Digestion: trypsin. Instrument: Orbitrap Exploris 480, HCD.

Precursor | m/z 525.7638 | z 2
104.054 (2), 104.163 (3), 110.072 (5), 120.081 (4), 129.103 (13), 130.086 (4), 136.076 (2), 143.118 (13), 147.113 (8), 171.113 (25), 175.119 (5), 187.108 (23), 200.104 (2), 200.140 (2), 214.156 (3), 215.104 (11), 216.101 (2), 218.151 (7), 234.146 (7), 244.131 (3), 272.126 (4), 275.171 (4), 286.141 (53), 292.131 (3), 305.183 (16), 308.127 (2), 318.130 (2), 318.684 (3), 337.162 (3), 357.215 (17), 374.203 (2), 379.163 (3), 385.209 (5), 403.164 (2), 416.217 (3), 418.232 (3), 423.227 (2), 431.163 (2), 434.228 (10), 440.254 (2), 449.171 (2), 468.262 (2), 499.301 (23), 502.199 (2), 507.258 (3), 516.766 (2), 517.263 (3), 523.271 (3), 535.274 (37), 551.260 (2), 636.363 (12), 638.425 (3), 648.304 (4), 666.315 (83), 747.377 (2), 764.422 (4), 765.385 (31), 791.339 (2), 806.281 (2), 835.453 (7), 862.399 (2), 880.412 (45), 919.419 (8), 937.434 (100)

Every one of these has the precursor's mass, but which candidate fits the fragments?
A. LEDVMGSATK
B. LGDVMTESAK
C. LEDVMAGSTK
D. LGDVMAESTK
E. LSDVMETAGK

Answer: B (LGDVMTESAK). b and y ion matches: 2 for A, 12 for B, 2 for C, 9 for D and 3 for E.

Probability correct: 0.99
Fragment matches:
- 147.113: y(1) +K
- 218.151: y(2) +A
- 305.183: y(3) +S
- 434.228: y(4) +E
- 535.274: y(5) +T
- 666.315: y(6) +M
- 765.385: y(7) +V
- 880.412: y(8) +D
- 937.434: y(9) +G
- 171.113: b(2) +LG
- 286.141: b(3) +D
- 385.209: b(4) +V
- 129.103: y(1)-H2O
- 130.086: y(1)-NH3
- 200.140: y(2)-H2O
- 416.217: y(4)-H2O
- 517.263: y(5)-H2O
- 648.304: y(6)-H2O
- 747.377: y(7)-H2O
- 862.399: y(8)-H2O
- 919.419: y(9)-H2O
- 143.118: a(2)
- 357.215: a(4)
- 187.108: internal DV-CO
- 215.104: internal DV
- 272.126: internal GDV
- 318.130: internal TES
- 403.164: internal GDVM
- 449.171: internal MTES
- 104.054: immonium M